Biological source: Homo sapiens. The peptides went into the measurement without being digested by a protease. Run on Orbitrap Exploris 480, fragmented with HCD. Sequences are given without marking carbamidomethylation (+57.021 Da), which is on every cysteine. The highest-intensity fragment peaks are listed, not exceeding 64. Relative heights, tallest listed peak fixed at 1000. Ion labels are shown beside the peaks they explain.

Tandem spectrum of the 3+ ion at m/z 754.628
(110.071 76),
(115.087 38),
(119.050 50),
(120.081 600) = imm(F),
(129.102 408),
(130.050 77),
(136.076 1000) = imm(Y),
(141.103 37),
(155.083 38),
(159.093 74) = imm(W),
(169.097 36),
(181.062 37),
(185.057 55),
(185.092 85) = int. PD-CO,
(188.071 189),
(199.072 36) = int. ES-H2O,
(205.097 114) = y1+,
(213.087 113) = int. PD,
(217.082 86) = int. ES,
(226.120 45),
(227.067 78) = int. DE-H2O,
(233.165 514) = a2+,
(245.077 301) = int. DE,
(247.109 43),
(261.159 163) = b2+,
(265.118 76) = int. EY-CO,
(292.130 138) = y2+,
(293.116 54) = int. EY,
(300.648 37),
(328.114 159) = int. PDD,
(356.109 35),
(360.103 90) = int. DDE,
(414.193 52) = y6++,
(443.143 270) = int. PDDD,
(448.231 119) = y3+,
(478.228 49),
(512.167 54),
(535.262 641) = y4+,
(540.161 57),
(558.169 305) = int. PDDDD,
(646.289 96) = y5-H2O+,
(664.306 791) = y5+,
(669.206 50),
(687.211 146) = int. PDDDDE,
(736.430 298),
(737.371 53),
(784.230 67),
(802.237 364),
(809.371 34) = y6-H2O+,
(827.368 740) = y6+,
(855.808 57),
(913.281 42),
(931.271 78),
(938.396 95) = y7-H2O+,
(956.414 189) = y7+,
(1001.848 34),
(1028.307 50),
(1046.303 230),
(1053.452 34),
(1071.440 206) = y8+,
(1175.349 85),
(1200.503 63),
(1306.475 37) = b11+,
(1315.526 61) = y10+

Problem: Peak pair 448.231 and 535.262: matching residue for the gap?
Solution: Delta = 87.031; match: serine (S) (residue mass 87.032).

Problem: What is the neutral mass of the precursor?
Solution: Multiplying (m/z − 1.00728) by 3 gives a neutral mass of 2260.862 Da.

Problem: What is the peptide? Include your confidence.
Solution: FLPDDDDEDEDEYESRSW [secure]

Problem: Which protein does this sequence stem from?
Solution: RNA-binding protein 27 (RBM27, Q9P2N5), residues 1041 to 1058.

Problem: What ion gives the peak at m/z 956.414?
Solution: m/z 956.414 is labelled y7+, which refers to the last 7 residues (EYESRSW), charge 1+.

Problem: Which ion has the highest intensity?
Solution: The annotation at m/z 136.076 is imm(Y), which stands for the immonium ion of tyrosine.

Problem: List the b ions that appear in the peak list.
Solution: b2 and b11.